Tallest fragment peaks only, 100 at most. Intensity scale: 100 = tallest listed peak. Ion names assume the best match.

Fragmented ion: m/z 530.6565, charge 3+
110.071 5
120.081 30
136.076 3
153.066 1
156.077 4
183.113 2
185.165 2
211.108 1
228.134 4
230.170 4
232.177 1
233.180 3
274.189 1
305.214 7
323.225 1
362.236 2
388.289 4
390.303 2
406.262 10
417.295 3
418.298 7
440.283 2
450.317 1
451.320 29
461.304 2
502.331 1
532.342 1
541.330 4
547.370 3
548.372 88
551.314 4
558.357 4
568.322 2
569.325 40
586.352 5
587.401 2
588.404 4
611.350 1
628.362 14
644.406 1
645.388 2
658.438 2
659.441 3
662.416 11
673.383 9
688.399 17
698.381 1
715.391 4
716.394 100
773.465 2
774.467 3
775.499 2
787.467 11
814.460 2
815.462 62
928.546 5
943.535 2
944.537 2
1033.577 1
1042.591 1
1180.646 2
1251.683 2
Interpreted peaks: 451.32 y1 +K[TMTpro]; 548.37 y2 +P; 662.42 y3 +N; 775.50 y4 +I; 406.26 b1 +[TMTpro]-T; 569.33 b2 +Y; 716.39 b3 +F; 815.46 b4 +V; 928.55 b5 +I; 1042.59 b6 +N; 644.41 y3-H2O; 645.39 y3-NH3; 551.31 b2-H2O; 698.38 b3-H2O; 541.33 a2; 688.40 a3; 787.47 a4; 228.13 int IN; 120.08 immonium F; 136.08 immonium Y; 305.21 tag ion
Ranking:
1. [TMTpro]-TYFVINPK[TMTpro] [confident, 99%]
PTMs: a TMTpro tag on the N-terminus and a TMTpro tag on K8; Molecular formula: C64[13C]14H122N12[15N]4O18; Monoisotopic mass: 1588.9474 Da; Mass error: +0.2 ppm; Bonds covered: 7 of 7; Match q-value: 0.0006; Species: Rattus norvegicus; Observed mass: 1588.948 Da; Residues whose order the peaks leave open: none

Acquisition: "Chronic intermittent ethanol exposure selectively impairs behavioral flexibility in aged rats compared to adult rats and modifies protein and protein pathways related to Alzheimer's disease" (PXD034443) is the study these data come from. Source organism: Rattus norvegicus. The sample: material: hippocampus; time: aged (70 weeks old at start); tmt mix: ethanol gavage and water gavage rats; fraction: 19. The enzyme used for digestion was trypsin. Data were collected on Q Exactive HF.